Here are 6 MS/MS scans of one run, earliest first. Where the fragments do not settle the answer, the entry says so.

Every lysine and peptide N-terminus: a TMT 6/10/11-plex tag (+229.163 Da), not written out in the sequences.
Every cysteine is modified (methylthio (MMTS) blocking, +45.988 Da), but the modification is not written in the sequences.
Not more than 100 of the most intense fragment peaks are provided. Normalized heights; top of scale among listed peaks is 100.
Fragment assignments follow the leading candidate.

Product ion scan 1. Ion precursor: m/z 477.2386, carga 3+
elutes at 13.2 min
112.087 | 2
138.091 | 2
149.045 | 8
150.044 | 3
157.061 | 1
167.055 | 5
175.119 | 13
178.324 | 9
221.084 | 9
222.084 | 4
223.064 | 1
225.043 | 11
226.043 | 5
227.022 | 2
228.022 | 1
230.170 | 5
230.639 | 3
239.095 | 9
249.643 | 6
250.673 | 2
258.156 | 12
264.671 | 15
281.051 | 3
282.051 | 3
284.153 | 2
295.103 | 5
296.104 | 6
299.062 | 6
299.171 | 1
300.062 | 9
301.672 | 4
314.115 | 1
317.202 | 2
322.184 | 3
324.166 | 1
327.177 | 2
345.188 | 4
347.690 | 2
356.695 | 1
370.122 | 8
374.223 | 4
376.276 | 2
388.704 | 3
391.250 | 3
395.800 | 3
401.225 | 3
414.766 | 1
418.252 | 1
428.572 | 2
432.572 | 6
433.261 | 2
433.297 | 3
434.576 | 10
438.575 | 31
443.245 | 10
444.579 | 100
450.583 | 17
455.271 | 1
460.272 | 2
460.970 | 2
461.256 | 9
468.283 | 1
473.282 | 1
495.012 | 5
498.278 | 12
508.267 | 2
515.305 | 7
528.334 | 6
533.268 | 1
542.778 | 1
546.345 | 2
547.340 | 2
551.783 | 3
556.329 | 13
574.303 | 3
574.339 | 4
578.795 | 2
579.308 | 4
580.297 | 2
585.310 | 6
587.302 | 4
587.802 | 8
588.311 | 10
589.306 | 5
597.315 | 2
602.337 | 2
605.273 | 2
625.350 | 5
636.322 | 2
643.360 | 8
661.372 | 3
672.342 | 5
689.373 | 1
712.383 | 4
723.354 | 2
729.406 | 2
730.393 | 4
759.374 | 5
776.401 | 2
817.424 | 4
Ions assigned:
175.119  y1 +R
418.252  y3 +SR
515.305  y4 +P
258.156  y4(2+)
602.337  y5 +S
301.672  y5(2+)
689.373  y6 +S
345.188  y6(2+)
776.401  y7 +S
388.704  y7(2+)
317.202  b1 +S
374.223  b2 +G
401.225  y3-NH3
498.278  y4-NH3
249.643  y4-NH3(2+)
585.310  y5-NH3
672.342  y6-NH3
759.374  y7-NH3
508.267  y10-H3PO4(2+)
443.245  b3-H3PO4
556.329  b4-H3PO4
643.360  b5-H3PO4
730.393  b6-H3PO4
817.424  b7-H3PO4
579.308  b10-H3PO4(2+)
444.579  parent-H3PO4(3+)
112.087  imm R-NH3
230.170  intact tag
Top candidate: SGS[Phospho]ISSSPSRR
How sure: probable, 90%
Next best: SGSIS[Phospho]SSPSRR (outside chance, 5%)

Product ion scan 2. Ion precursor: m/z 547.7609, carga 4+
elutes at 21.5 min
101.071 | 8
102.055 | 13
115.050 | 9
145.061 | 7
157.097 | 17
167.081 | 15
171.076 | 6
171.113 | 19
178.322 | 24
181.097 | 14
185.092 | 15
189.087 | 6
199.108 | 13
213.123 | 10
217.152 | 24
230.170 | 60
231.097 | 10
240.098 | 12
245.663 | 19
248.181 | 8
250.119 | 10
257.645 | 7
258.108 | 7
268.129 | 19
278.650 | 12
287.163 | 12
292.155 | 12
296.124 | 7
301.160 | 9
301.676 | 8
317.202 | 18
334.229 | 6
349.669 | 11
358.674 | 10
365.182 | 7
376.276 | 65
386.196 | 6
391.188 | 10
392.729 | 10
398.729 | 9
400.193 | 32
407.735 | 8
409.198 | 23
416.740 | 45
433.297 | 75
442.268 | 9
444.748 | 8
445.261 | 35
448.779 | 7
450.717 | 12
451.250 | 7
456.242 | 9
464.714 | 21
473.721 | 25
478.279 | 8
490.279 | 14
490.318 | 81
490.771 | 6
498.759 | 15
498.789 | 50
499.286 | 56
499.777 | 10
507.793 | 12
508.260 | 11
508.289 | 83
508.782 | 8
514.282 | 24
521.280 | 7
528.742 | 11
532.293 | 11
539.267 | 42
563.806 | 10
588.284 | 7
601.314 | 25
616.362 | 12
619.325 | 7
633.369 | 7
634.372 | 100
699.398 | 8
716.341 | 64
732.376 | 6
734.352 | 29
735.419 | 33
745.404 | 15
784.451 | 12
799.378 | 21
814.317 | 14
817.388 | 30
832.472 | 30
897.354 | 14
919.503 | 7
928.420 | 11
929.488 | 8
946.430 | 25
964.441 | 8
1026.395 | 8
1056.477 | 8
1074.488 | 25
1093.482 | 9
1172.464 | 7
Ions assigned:
376.276  y1 +K
433.297  y2 +G
217.152  y2(2+)
490.318  y3 +G
245.663  y3(2+)
634.372  y5 +SG
735.419  y6 +T
832.472  y7 +P
416.740  y7(2+)
919.503  y8 +S
508.782  y9(2+) +P
317.202  b1 +S
445.261  b2 +Q
814.317  b5 +S[Phospho]SD
1172.464  b8 +TEQ
616.362  y5-H2O
407.735  y7-H2O(2+)
451.250  y8-H2O(2+)
499.777  y9-H2O(2+)
563.806  y10-H2O(2+)
514.282  b3-H3PO4
601.314  b4-H3PO4
716.341  b5-H3PO4
817.388  b6-H3PO4
897.354  b6-H2O
946.430  b7-H3PO4
1026.395  b7-H2O
1074.488  b8-H3PO4
115.050  GG internal
145.061  SG internal
157.097  PS-CO internal
167.081  PS-H2O internal
171.076  TS-H2O internal
171.113  PT-CO internal
181.097  PT-H2O internal
185.092  PS internal
189.087  TS internal
199.108  PT internal
231.097  TE internal
240.098  EQ-H2O internal
258.108  EQ internal
101.071  imm Q
102.055  imm E
230.170  intact tag
Top candidate: SQS[Phospho]SDTEQPSPTSGGGK
How sure: favoured, 65%
Next best: SQSS[Phospho]DTEQPSPTSGGGK (outside chance, 30%)

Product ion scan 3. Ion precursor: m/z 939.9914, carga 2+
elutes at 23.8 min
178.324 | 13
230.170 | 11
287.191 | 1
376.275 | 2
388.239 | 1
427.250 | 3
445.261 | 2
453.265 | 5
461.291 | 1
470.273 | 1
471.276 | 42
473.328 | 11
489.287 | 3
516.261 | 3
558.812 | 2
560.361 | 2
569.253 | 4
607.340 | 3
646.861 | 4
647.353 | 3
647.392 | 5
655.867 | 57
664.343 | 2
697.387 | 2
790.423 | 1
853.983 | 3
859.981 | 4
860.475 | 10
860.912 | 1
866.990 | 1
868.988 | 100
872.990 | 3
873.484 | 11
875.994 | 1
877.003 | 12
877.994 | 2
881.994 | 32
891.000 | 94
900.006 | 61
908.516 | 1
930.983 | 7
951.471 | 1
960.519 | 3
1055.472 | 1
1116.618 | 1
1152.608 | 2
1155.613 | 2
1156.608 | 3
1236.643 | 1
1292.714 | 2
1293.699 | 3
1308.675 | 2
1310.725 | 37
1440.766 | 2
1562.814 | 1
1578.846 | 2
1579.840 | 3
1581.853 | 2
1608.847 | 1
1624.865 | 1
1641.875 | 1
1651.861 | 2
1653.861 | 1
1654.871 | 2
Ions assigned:
376.275  y1 +K
473.328  y2 +P
560.361  y3 +S
647.392  y4 +S
873.484  y6 +PE
960.519  y7 +S
1116.618  y8 +R
558.812  y8(2+)
607.340  y9(2+) +P
1310.725  y10 +P
655.867  y10(2+)
287.191  b1 +G
388.239  b2 +T
569.253  b3 +T[Phospho]
1292.714  y10-H2O
1293.699  y10-NH3
646.861  y10-H2O(2+)
647.353  y10-NH3(2+)
697.387  y11-H3PO4(2+)
471.276  b3-H3PO4
908.516  b7-H3PO4
1308.675  b11-H3PO4
891.000  parent-H3PO4(2+)
930.983  parent-H2O(2+)
664.343  PPRSPE internal
230.170  intact tag
Top candidate: GTT[Phospho]PPRSPESSPK
How sure: secure, 99%

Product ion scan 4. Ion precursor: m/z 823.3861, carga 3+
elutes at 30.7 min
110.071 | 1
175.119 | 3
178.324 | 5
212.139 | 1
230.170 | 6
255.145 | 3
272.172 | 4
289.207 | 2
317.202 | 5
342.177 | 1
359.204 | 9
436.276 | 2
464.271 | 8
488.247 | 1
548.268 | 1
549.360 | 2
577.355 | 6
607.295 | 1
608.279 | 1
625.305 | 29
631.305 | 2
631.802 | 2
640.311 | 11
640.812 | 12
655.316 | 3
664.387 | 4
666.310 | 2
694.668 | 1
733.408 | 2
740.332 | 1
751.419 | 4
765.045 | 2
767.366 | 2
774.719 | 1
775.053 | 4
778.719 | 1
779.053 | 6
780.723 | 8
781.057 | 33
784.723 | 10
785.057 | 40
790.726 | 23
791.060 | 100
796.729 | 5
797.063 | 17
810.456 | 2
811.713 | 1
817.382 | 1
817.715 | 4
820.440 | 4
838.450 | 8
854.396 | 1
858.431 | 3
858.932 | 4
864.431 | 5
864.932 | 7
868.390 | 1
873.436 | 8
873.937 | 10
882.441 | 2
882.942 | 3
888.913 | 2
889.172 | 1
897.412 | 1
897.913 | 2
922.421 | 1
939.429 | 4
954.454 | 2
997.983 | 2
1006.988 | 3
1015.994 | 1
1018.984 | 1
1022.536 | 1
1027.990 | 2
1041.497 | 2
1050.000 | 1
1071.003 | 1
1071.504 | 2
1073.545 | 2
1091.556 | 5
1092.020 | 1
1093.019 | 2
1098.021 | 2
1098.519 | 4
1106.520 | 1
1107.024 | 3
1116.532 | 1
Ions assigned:
175.119  y1 +R
272.172  y2 +P
359.204  y3 +S
488.247  y4 +E
625.305  y5 +H
740.332  y6 +D
868.390  y7 +Q
939.429  y8 +A
548.268  y9(2+) +R
640.311  y11(2+) +PS
317.202  b1 +S
464.271  b2 +F
577.355  b3 +I
664.387  b4 +S
751.419  b5 +S
838.450  b6 +S
1022.536  b8 +PS
922.421  b15(2+)
255.145  y2-NH3
342.177  y3-NH3
607.295  y5-H2O
608.279  y5-NH3
631.305  y11-H2O(2+)
631.802  y11-NH3(2+)
897.412  y17-H3PO4(2+)
733.408  b5-H2O
820.440  b6-H2O
1091.556  b9-H3PO4
873.436  b15-H3PO4(2+)
1050.000  b18-H3PO4(2+)
289.207  a1
436.276  a2
549.360  a3
810.456  a6
790.726  parent-H3PO4(3+)
817.382  parent-H2O(3+)
817.715  parent-NH3(3+)
655.316  PSRAQD internal
110.071  imm H
230.170  intact tag
640.812  y11(2+)+i
873.937  b15-H3PO4(2+)+i
897.913  y17-H3PO4(2+)+i
Top candidate: SFISSSPSS[Phospho]PSRAQDHESPR
How sure: probable, 90%
Next best: SFISSSPSSPS[Phospho]RAQDHESPR (outside chance, 5%)

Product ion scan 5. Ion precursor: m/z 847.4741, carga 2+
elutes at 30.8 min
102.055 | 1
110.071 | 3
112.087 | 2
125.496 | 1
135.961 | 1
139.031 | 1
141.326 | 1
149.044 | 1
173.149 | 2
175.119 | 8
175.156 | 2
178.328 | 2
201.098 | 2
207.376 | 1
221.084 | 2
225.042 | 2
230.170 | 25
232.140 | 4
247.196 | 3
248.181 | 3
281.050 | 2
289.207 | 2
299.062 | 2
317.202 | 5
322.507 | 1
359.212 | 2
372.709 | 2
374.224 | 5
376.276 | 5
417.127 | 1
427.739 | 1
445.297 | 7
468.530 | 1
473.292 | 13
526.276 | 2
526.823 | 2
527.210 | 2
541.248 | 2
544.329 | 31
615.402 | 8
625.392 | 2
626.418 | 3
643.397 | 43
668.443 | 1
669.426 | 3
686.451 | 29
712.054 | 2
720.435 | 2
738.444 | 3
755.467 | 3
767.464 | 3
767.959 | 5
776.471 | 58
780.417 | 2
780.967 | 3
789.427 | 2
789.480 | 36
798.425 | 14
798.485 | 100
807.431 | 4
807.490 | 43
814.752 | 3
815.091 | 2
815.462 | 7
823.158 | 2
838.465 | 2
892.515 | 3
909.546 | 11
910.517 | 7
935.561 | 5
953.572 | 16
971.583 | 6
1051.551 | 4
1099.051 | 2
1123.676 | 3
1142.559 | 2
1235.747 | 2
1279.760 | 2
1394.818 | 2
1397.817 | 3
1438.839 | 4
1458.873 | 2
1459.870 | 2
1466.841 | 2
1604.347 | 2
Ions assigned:
175.119  y1 +R
232.140  y2 +G
686.451  y4 +PK
1051.551  y7 +PTS[Phospho]
526.276  y7(2+)
317.202  b1 +S
374.224  b2 +G
473.292  b3 +V
544.329  b4 +A
643.397  b5 +V
668.443  y4-H2O
669.426  y4-NH3
755.467  y5-H3PO4
953.572  y7-H3PO4
526.823  y8-H3PO4(2+)
1123.676  y9-H3PO4
1279.760  y11-H3PO4
625.392  b5-H2O
910.517  b8-H3PO4
289.207  a1
445.297  a3
615.402  a5
798.485  parent-H3PO4(2+)
838.465  parent-H2O(2+)
112.087  imm R-NH3
230.170  intact tag
Top candidate: SGVAVPTS[Phospho]PKGR
How sure: probable, 95%

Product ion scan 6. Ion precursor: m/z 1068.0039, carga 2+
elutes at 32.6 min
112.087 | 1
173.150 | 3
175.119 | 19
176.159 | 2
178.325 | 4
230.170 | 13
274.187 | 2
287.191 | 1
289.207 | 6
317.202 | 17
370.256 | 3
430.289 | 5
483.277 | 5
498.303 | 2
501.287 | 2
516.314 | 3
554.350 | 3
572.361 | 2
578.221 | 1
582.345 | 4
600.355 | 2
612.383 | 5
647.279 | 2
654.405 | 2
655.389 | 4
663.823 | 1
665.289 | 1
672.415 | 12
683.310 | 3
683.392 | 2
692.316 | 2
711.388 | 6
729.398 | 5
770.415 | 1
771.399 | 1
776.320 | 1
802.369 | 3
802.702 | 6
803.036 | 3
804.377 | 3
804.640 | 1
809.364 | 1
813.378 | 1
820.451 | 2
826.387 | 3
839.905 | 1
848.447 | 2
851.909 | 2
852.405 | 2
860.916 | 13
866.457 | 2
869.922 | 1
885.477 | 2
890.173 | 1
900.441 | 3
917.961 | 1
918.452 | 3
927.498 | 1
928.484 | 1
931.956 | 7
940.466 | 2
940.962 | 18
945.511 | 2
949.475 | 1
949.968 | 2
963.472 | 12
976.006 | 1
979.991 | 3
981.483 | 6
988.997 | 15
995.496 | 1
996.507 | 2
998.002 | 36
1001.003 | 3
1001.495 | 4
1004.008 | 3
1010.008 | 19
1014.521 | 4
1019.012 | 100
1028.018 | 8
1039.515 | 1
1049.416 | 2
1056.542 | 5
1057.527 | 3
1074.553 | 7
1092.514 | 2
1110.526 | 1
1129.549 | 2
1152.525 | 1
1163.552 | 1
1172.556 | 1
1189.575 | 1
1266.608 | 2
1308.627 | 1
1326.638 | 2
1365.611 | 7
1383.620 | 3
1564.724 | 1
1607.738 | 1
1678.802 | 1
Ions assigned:
175.119  y1 +R
430.289  y3 +VR
672.415  y5 +LE
945.511  y8 +ASD
1074.553  y9 +E
1189.575  y10 +D
1326.638  y11 +H
663.823  y11(2+)
317.202  b1 +S
809.364  b5
654.405  y5-H2O
655.389  y5-NH3
770.415  y6-NH3
927.498  y8-H2O
928.484  y8-NH3
1056.542  y9-H2O
1057.527  y9-NH3
1172.556  y10-NH3
1308.627  y11-H2O
860.916  y15-H3PO4(2+)
483.277  b3-H3PO4
582.345  b4-H3PO4
711.388  b5-H3PO4
848.447  b6-H3PO4
963.472  b7-H3PO4
1092.514  b8-H3PO4
1163.552  b9-H3PO4
1365.611  b11-H3PO4
683.310  b11-H3PO4(2+)
1607.738  b13-H3PO4
804.377  b13-H3PO4(2+)
931.956  b15-H3PO4(2+)
289.207  a1
1019.012  parent-H3PO4(2+)
498.303  LEVR internal
112.087  imm R-NH3
230.170  intact tag
Top candidate: SPS[Phospho]VEHDEASDLEVRR
How sure: probable, 95%
Next best: S[Phospho]PSVEHDEASDLEVRR (outside chance, 5%)

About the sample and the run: The sample analysed here came from Mus musculus. Experimental condition: strain: C57BL/6J; material: quadriceps muscle; extract: TiO2 phosphopeptide enrichment (acetyl-lysine flow-through); sex: male; mixed groups: young, aged, aged + Corylin, pooled reference. Proteolysis was carried out with trypsin. Measurements were performed with Orbitrap Fusion Lumos as the instrument.